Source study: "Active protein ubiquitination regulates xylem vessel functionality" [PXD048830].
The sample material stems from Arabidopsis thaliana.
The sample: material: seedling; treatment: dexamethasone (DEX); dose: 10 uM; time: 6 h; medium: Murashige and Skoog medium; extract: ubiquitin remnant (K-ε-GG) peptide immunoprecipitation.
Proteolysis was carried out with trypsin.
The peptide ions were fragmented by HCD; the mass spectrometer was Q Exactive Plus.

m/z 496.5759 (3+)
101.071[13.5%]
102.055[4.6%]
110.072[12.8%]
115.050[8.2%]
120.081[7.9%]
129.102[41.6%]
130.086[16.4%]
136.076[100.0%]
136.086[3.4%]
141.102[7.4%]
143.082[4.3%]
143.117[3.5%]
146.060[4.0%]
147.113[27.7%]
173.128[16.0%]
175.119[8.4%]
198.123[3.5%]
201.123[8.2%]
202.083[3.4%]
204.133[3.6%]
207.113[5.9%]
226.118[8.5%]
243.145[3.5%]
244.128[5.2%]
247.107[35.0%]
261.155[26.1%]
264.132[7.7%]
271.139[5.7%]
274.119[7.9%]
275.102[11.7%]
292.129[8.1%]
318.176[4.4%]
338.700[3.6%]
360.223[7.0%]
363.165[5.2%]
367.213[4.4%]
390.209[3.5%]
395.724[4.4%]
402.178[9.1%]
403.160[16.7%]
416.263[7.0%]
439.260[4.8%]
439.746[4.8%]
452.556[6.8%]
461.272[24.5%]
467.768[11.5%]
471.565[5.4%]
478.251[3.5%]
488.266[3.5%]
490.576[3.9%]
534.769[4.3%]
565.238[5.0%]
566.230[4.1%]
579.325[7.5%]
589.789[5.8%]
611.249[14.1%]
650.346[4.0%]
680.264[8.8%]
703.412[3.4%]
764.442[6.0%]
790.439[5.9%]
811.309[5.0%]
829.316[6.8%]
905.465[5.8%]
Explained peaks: {"101.071": "a1", "129.102": "y1-18", "130.086": "y1-17", "136.076": "imm Y", "147.113": "y1", "173.128": "int(TV-28)", "201.123": "int(TV)", "243.145": "y2-18", "244.128": "y2-17", "261.155": "y2", "264.132": "a2", "274.119": "b2-18", "275.102": "b2-17", "292.129": "b2", "360.223": "y3", "395.724": "y6^2", "402.178": "b3-18", "403.160": "b3-17", "461.272": "y4", "490.576": "precursor-18^3", "534.769": "y8^2", "565.238": "b4-18", "566.230": "b4-17", "589.789": "y9-18^2", "680.264": "b5-18", "703.412": "y5", "790.439": "y6", "905.465": "y7"}
Best match: QYQYDSK(gg)TVNK
Probability: 0.99
PTMs: a diglycine remnant of ubiquitin on K7
Theoretical neutral mass: 1486.7052 Da
Mass error: +0.4 ppm
Bonds covered: 9 of 10
Order taken from the database: Q1-Y2